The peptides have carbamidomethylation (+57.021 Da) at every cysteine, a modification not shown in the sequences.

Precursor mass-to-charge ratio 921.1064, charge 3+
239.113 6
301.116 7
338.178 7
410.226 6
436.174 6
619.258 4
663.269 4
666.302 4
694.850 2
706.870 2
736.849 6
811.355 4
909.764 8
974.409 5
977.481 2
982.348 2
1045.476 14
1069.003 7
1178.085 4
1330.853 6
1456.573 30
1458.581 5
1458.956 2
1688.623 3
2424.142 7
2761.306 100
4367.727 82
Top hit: THVAGGSNSYAPSGSTAELREDLDQAK
Probability correct: 0.60
Matched peaks:
239.113 6 b2
301.116 7 ?
338.178 7 b3
410.226 6 ?
436.174 6 ?
619.258 4 ?
663.269 4 ?
666.302 4 ?
694.850 2 y12++
706.870 2 ?
736.849 6 ?
811.355 4 b9
909.764 8 ?
974.409 5 b10
977.481 2 ?
982.348 2 ?
1045.476 14 b11
1069.003 7 ?
1178.085 4 ?
1330.853 6 ?
1456.573 30 ?
1458.581 5 ?
1458.956 2 ?
1688.623 3 ?
2424.142 7 y24
2761.306 100 ?
4367.727 82 ?

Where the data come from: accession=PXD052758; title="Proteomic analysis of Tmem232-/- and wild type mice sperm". Biological source: Mus musculus. The sample: material: sperm from caudal epididymis; time: 8 weeks old; multiplexed genotypes: Tmem232 knockout and wild type. Cleavage enzyme: trypsin. The measurements were made on timsTOF Pro. Fragment m/z values are singly charged equivalents where a charge could be assigned, and as recorded otherwise.